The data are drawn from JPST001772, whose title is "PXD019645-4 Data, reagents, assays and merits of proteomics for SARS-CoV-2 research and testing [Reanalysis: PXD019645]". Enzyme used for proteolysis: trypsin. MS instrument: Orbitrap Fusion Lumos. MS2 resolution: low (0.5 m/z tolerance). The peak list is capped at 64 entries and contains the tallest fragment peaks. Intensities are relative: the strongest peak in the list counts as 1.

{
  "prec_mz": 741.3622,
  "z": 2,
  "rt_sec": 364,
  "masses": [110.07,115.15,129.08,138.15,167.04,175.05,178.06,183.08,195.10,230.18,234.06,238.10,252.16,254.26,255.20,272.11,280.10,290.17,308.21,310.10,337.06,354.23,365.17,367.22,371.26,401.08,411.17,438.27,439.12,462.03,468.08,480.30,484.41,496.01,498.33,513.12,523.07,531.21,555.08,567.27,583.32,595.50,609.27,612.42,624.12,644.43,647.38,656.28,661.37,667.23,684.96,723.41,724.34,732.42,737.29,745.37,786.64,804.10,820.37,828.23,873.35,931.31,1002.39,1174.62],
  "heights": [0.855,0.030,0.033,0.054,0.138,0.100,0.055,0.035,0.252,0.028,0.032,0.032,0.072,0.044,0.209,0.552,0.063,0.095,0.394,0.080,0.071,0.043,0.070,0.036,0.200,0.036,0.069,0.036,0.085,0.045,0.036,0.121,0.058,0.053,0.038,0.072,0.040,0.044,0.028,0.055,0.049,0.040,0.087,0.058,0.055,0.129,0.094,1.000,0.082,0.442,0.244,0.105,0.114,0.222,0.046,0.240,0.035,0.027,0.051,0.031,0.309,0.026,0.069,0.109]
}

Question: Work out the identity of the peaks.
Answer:
175.05  y1
272.11  y2
371.26  y3
484.41  y4
644.43  y5
745.37  y6
873.35  y7
1002.39  y8
1174.62  y10
656.28  y11++
684.96  y12++
308.21  b3
365.17  b4
480.30  b5
609.27  b6
737.29  b7
254.26  y2-H2O
255.20  y2-NH3
354.23  y3-NH3
647.38  y11-H2O++
290.17  b3-H2O
820.37  b8-H2O
280.10  a3
337.06  a4
732.42  p-H2O++
110.07  immonium H

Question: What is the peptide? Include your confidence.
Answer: LGHGDEQTC[Carbamidomethyl]LVPR - very high

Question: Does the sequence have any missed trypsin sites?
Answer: Zero missed sites.